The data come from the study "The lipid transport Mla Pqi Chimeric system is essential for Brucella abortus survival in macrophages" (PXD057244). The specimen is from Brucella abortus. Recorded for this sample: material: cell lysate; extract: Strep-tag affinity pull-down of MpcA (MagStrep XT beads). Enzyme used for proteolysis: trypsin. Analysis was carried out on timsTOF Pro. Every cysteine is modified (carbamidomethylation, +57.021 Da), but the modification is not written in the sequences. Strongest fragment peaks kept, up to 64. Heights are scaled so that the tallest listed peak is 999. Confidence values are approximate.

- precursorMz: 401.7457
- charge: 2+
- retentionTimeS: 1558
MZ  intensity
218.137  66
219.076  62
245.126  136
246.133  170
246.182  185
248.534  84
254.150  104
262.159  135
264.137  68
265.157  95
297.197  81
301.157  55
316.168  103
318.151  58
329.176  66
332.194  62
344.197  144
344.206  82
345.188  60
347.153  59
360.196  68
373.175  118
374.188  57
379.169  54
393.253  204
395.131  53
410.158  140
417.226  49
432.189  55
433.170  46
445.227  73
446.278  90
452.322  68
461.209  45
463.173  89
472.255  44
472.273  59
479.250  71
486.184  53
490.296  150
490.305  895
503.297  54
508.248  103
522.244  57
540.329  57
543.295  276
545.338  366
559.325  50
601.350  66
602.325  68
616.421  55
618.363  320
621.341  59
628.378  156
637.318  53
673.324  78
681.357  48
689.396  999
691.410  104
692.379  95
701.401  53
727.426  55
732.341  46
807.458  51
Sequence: LAGAPFVK
Certainty: very likely, 95%
Theoretical neutral mass: 801.4749 Da
Precursor mass error: +2.5 ppm
Explained intensity: 37%
Organism: Brucella abortus
Matched peaks: 246.182 -> y2; 316.168 -> int(APF); 344.197 -> int(PFV); 393.253 -> y3; 490.305 -> y4; 618.363 -> y6; 689.396 -> y7